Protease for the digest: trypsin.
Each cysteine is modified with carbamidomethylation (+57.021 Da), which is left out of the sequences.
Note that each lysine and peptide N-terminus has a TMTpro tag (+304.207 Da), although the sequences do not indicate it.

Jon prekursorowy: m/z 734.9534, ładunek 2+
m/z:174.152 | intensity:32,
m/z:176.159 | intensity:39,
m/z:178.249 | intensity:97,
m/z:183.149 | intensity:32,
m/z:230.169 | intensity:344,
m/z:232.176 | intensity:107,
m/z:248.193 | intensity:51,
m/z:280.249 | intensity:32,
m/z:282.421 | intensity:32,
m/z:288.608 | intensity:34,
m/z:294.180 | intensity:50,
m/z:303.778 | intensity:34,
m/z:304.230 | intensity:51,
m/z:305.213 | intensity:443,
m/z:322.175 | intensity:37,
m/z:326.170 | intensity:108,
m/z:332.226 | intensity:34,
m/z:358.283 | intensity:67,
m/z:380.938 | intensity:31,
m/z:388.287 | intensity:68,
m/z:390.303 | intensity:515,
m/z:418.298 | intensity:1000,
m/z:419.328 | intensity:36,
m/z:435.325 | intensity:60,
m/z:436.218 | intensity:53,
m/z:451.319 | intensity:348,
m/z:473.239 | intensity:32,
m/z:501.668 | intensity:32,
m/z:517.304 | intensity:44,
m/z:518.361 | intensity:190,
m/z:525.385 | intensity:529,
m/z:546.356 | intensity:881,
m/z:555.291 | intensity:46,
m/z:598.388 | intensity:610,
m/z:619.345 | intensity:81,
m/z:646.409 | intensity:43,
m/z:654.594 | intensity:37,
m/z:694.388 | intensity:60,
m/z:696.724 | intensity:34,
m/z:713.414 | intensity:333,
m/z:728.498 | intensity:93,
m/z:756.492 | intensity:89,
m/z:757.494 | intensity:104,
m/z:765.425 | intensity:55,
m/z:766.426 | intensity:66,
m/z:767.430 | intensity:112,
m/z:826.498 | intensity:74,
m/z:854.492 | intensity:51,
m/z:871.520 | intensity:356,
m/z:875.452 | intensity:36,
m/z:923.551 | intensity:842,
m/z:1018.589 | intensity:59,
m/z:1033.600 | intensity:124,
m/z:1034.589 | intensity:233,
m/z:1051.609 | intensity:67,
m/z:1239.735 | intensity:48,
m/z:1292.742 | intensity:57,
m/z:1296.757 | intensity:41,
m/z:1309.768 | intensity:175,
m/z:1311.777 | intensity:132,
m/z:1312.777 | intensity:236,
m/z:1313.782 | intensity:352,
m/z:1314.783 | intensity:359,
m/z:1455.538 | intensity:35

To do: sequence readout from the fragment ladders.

Precursor m/z = 734.9534, charge = 2+, neutral mass = 1467.892 Da.

From the C-terminus, the y series, with water plus one proton (19.018) as its origin:
y1 451.319: +432.301 = K(+304.21)
y2 598.388: +147.069 = F
y3 713.414: +115.026 = D
y4 826.498: +113.084 = L/I
y5 923.551: +97.053 = P
y6 1051.609: +128.058 = Q
Whole peptide (MH+) minus the last y ion: 417.29 = L/I with the terminal +304.21

Here is the b series, read from the N-terminus and starting from a proton (1.007):
b1 418.298: +417.291 = L/I with the terminal +304.21
b2 546.356: +128.058 = Q
b4 756.492: +210.136 = possibly L/I + P (order not shown)
b5 871.520: +115.028 = D
b6 1018.589: +147.069 = F
Going from the last b ion to the whole peptide (MH+ minus water): 432.30 = K(+304.21)

The match is the peptide LQPLDFK. Its calculated mass is 1467.895 Da. The ladders do not distinguish L from I.

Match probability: 0.99
Ions assigned: intact tag 305.213; int. PLD 326.170; a(1) 390.303; b(1) 418.298; y(1) 451.319; int. PLDF 473.239; y(6)-H2O 2+ 517.304; a(2) 518.361; b(2) 546.356; y(2) 598.388; y(3) 713.414; a(4) 728.498; b(4) 756.492; y(4) 826.498; b(5)-NH3 854.492; b(5) 871.520; y(5) 923.551; b(6) 1018.589; y(6)-H2O 1033.600; y(6)-NH3 1034.589; y(6) 1051.609